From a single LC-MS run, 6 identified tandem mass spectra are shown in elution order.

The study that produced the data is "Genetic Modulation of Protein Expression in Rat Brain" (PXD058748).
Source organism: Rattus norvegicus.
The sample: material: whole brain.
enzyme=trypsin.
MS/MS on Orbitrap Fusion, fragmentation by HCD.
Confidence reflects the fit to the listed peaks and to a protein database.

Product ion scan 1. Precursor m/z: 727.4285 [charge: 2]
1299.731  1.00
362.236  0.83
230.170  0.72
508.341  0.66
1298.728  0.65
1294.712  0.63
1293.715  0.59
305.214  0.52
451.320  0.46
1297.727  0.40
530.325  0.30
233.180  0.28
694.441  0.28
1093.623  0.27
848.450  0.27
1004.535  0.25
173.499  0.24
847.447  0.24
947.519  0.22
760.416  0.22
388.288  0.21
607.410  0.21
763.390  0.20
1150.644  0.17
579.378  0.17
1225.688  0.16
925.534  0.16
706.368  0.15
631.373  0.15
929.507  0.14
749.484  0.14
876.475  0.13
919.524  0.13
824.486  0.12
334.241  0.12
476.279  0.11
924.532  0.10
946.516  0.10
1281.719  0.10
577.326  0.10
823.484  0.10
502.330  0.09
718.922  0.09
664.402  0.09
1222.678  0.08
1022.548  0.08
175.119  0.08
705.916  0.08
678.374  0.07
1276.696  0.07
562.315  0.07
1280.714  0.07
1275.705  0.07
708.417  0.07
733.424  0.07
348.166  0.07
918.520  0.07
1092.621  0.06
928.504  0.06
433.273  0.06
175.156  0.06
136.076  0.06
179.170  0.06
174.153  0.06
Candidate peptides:
* [TMTpro]-GPATESVGK[TMTpro], probability 99%
Modifications: a TMTpro tag on the N-terminus and a TMTpro tag on K9
Bond coverage: 7 of 8
Ion assignments:
mz,ion
305.214,cleaved tag
334.241,a1
362.236,b1
451.320,y1
502.330,a3
508.341,y2
530.325,b3
607.410,y3
631.373,b4
694.441,y4
718.922,prec-NH3++
760.416,b5
823.484,y5
847.447,b6
918.520,a7
924.532,y6
928.504,b7-H2O
946.516,b7
1092.621,y8

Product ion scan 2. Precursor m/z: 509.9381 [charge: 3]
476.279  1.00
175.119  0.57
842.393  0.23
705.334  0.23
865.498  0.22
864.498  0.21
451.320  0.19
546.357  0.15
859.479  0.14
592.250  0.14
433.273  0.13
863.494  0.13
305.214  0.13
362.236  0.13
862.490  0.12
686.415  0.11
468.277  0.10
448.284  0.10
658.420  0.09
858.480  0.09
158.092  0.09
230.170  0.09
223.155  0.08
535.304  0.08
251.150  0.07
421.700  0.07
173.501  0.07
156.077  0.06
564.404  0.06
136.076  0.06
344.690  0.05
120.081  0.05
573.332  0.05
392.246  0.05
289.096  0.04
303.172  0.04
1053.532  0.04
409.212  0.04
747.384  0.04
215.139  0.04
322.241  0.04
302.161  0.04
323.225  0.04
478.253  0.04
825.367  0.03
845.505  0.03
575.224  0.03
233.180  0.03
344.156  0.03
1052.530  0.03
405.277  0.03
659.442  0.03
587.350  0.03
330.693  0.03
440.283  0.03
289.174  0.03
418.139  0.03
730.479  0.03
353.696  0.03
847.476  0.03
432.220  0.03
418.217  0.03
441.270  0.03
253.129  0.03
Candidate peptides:
* [TMTpro]-GNPLHLC[Carbamidomethyl]QER, probability 99%
Modifications: a TMTpro tag on the N-terminus and carbamidomethylation on C7
Bond coverage: 8 of 9
Ion assignments:
mz,ion
158.092,y1-NH3
175.119,y1
223.155,int. LH-CO
251.150,int. LH
289.096,int. C[Carbamidomethyl]Q
305.214,cleaved tag
362.236,b1
418.139,int. C[Carbamidomethyl]QE
421.700,y6++
432.220,y3
448.284,a2
476.279,b2
573.332,b3
575.224,y4-NH3
592.250,y4
658.420,a4
686.415,b4
705.334,y5
825.367,y6-NH3
842.393,y6
1052.530,y8
1053.532,y8 isotope

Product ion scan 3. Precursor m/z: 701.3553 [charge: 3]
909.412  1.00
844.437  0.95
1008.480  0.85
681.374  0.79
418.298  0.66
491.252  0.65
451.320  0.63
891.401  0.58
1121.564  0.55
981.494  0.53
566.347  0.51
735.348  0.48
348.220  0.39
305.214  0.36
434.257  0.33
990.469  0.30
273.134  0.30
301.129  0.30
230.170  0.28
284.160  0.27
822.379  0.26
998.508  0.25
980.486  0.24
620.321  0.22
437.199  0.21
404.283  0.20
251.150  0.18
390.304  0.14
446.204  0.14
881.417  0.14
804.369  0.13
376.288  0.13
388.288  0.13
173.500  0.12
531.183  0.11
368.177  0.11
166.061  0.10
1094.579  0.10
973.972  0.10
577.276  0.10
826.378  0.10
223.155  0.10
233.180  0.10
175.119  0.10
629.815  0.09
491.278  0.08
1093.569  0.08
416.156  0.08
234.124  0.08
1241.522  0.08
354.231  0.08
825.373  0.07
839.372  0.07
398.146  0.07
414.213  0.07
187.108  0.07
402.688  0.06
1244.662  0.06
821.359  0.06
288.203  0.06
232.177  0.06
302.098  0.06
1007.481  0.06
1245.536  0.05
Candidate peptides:
* [TMTpro]-EGEDSSVIHYDDK[TMTpro], probability 99%
Modifications: a TMTpro tag on the N-terminus and a TMTpro tag on K13
Bond coverage: 12 of 12
Ion assignments:
mz,ion
187.108,int. SV
223.155,int. IH-CO
251.150,int. IH
273.134,int. HY-CO
301.129,int. HY
302.098,int. GED
305.214,cleaved tag
414.213,y4-NH3++
416.156,int. HYD
434.257,b1
451.320,y1
491.252,y5++
491.278,b2
531.183,int. HYDD
566.347,y2
620.321,b3
629.815,b9++
681.374,y3
735.348,b4
804.369,b5-H2O
822.379,b5
826.378,b12++
844.437,y4
881.417,a6
891.401,b6-H2O
909.412,b6
980.486,a7
981.494,y5
990.469,b7-H2O
1008.480,b7
1093.569,a8
1094.579,y6
1121.564,b8

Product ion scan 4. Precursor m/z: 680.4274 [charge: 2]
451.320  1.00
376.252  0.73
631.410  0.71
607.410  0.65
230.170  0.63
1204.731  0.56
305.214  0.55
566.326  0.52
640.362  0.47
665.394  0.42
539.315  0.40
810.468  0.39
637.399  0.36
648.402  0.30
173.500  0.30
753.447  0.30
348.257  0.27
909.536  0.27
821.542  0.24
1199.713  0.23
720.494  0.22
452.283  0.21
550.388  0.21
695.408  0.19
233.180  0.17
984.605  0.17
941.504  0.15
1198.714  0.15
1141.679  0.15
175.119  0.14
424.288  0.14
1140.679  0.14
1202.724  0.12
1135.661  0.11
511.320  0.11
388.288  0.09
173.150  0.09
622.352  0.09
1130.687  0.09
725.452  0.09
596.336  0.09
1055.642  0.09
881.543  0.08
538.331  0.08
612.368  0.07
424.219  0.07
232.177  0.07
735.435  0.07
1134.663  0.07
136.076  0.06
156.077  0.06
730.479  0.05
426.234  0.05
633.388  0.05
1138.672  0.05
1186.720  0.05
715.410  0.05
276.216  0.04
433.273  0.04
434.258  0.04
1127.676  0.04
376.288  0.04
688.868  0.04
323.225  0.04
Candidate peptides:
* [TMTpro]-AYGTIVK[TMTpro], probability 85%
Modifications: a TMTpro tag on the N-terminus and a TMTpro tag on K7
Bond coverage: 5 of 6
Ion assignments:
mz,ion
136.076,imm(Y)
305.214,cleaved tag
348.257,a1
376.252,b1
451.320,y1
511.320,a2
539.315,b2
550.388,y2
596.336,b3
810.468,b5
821.542,y5
881.543,a6
909.536,b6
984.605,y6

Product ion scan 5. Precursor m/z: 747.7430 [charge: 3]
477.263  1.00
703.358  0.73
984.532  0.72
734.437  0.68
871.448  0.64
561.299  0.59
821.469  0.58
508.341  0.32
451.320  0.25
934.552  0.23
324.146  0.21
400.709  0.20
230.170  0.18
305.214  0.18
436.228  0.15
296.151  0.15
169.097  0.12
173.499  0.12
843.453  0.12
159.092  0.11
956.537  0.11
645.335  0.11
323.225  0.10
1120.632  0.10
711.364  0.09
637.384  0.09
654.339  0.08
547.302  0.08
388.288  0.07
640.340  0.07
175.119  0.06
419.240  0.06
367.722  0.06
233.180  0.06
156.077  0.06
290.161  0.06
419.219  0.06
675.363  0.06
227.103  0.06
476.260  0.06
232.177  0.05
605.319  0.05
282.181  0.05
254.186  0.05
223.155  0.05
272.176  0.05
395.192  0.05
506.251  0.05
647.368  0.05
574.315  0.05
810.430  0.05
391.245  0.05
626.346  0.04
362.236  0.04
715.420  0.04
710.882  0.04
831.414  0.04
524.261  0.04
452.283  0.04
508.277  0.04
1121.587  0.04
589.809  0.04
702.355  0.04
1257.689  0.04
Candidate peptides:
* [TMTpro]-GDPEPAIHWISPEGK[TMTpro], probability 99%
Modifications: a TMTpro tag on the N-terminus and a TMTpro tag on K15
Bond coverage: 13 of 14
Ion assignments:
mz,ion
159.092,imm(W)
169.097,int. PA
227.103,int. PE
282.181,int. PAI
296.151,int. HW-CO
305.214,cleaved tag
324.146,int. HW
362.236,b1
367.722,y4++
395.192,int. PEPA
419.240,int. PAIH
451.320,y1
477.263,b2
508.277,int. PEPAI
508.341,y2
524.261,int. HWIS
561.299,b8++
574.315,b3
605.319,int. PAIHW
637.384,y3
645.335,b9-H2O++
654.339,b9++
675.363,a4
703.358,b4
710.882,b10++
734.437,y4
821.469,y5
843.453,a6
871.448,b6
934.552,y6
956.537,a7
984.532,b7
1120.632,y7
1121.587,b8
1257.689,y8

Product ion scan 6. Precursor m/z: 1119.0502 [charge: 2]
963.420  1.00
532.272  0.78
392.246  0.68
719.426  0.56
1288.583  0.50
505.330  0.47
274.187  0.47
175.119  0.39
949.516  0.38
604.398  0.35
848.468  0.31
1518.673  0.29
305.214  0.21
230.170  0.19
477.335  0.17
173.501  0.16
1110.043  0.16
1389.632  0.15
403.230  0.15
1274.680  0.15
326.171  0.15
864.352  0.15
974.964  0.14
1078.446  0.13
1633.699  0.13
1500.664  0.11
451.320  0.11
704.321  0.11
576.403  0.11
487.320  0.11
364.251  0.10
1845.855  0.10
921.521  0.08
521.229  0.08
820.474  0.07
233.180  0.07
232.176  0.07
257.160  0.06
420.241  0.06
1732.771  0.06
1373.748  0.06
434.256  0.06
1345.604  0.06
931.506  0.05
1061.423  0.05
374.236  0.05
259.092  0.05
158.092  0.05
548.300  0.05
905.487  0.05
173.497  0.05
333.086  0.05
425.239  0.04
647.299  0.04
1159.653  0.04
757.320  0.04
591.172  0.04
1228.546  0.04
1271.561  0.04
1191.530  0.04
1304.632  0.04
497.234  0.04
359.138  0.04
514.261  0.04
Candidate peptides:
* [TMTpro]-SLVDETPLDVC[Carbamidomethyl]GDEEVR, probability 99%
Modifications: a TMTpro tag on the N-terminus and carbamidomethylation on C11
Bond coverage: 16 of 16
Ion assignments:
mz,ion
158.092,y1-NH3
175.119,y1
257.160,y2-NH3
259.092,int. EE
274.187,y2
305.214,cleaved tag
326.171,int. PLD
333.086,int. C[Carbamidomethyl]GD
364.251,a1
392.246,b1
403.230,y3
425.239,int. PLDV
477.335,a2
487.320,b2-H2O
505.330,b2
514.261,y4-H2O
532.272,y4
576.403,a3
604.398,b3
647.299,y5
704.321,y6
719.426,b4
820.474,a5
848.468,b5
864.352,y7
921.521,a6
931.506,b6-H2O
949.516,b6
963.420,y8
1061.423,y9-NH3
1078.446,y9
1110.043,prec-H2O++
1159.653,b8
1191.530,y10
1271.561,y11-NH3
1274.680,b9
1288.583,y11
1373.748,b10
1389.632,y12
1500.664,y13-H2O
1518.673,y13
1633.699,y14
1732.771,y15
1845.855,y16